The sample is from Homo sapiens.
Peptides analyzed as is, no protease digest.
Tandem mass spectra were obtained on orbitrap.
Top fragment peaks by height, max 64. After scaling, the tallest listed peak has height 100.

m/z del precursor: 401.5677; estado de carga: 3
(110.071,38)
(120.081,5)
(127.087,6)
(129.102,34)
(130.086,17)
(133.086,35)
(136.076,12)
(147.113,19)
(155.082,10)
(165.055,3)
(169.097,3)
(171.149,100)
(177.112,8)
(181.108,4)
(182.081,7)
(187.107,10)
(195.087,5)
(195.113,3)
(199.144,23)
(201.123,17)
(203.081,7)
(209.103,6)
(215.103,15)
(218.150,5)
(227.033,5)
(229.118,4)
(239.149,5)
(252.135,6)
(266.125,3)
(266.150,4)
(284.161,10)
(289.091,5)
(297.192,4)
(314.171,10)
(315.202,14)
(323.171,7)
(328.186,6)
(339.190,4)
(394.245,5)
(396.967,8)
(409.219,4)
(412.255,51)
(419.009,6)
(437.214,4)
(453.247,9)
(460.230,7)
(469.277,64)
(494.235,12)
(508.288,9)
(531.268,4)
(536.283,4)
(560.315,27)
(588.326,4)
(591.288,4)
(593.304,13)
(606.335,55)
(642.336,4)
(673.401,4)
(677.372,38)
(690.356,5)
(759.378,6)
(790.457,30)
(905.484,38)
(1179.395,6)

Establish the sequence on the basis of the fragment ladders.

For the precursor at m/z 401.5677 in charge state 3+, the neutral mass is 1201.681 Da.

y series from the C-terminal end, starting value H2O + H+ (19.018):
y1 147.113: +128.095 = K
y2 218.150: +71.037 = A
y3 315.202: +97.052 = P
y4 412.255: +97.053 = P
y5 469.277: +57.022 = G
y6 606.335: +137.058 = H
y7 677.372: +71.037 = A
y8 790.457: +113.085 = L/I
y9 905.484: +115.027 = D
Whole peptide (MH+) minus the last y ion: 297.20 = a stretch that the mass alone does not identify

Combined: <gap 297.20>DLAHGPPAK. These steps give only the mass of each gap. Read L as L or I.

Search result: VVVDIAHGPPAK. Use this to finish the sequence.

297.20: VVV, 297.205 by calculation
The peptide's calculated mass is 1201.682 Da.

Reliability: almost certain
Matched peaks:
171.149,a2
469.277,y5
606.335,y6
412.255,y4
905.484,y9
110.071,immonium H
677.372,y7
129.102,y1-H2O
790.457,y8
199.144,b2
147.113,y1
130.086,y1-NH3
201.123,y2-NH3
215.103,int. VD
315.202,y3
314.171,int. VVD
187.107,int. VD-CO
155.082,int. GP
453.247,y9 2+
323.171,int. GPPA
252.135,int. GPP
209.103,int. AH
127.087,int. GP-CO
328.186,int. VDI
394.245,y4-H2O
195.087,int. HG
218.150,y2
339.190,y7 2+
266.150,int. PPA
437.214,int. DIAH
297.192,y3-H2O
229.118,int. DI
181.108,int. AH-CO
266.125,int. AHG
195.113,int. PP
169.097,int. PA